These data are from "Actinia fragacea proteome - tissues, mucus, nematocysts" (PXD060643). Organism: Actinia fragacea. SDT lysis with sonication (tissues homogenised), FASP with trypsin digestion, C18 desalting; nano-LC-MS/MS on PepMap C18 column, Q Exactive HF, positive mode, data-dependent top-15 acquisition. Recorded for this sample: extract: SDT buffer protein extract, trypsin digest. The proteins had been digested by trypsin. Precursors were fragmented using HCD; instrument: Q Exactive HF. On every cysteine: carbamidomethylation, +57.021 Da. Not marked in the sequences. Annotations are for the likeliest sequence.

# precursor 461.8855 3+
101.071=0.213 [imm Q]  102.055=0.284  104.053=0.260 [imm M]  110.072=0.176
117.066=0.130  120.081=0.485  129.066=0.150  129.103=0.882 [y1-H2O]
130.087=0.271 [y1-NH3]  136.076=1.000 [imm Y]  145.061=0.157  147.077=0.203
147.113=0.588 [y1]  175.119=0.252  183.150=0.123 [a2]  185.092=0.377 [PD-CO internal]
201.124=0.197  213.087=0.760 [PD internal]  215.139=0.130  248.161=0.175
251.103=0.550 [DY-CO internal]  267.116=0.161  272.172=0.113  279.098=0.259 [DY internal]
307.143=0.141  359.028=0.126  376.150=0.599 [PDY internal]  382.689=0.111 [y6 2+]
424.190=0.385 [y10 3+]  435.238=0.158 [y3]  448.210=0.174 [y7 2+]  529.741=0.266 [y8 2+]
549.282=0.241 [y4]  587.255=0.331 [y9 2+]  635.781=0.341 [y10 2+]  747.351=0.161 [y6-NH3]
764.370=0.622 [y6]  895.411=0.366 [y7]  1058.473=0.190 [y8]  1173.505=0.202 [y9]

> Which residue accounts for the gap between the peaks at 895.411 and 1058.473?
A residue mass of 163.063, that of tyrosine (Y), matches the observed gap of 163.062.

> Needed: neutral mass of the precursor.
The value is 1382.635 Da, the product of (m/z − 1.00728) and 3.

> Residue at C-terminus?
Lysine, i.e. K.

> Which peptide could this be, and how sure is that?
LPDYMSQNCKK, 99%